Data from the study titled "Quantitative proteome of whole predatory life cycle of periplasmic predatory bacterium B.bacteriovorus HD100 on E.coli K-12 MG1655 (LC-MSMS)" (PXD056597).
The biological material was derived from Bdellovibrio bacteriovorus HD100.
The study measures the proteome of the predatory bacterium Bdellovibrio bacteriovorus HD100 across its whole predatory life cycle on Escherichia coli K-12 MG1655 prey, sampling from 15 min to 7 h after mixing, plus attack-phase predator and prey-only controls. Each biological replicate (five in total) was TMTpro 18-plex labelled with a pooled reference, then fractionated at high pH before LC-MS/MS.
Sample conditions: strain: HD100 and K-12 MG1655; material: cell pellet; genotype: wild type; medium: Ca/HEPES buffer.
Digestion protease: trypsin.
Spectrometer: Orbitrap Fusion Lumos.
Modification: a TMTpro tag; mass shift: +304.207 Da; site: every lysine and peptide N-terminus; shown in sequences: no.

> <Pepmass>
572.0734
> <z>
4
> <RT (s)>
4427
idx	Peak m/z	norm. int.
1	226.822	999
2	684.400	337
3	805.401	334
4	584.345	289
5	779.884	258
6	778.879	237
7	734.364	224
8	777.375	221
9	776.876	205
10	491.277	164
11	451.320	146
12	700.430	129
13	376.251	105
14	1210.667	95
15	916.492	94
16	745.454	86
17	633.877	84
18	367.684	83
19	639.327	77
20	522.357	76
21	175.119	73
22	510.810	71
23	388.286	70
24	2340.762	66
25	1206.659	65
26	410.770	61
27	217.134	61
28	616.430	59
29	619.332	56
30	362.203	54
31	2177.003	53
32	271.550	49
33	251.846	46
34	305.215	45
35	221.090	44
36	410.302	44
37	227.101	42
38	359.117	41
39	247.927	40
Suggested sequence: ADQDAITVFAENVRK (0.99)
Formula: C88[13C]14H167N23[15N]4O31
Monoisotopic mass: 2284.2672 Da
Matched intensity: 37%
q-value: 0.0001
From protein: S1 motif domain-containing protein (Bd0954, Q6MPA5)
Species: Bdellovibrio bacteriovorus
Measured neutral mass: 2284.264 Da
Order not shown by the fragments: A10-E11, N12-R14
Annotated peaks:
  305.215 tag ion
  359.117 DQD internal
  376.251 b1
  410.770 y4²⁺
  451.320 y1
  491.277 b2
  510.810 y6²⁺
  584.345 y7²⁺
  619.332 b3
  633.877 y8²⁺
  684.400 y9²⁺
  734.364 b4
  805.401 b5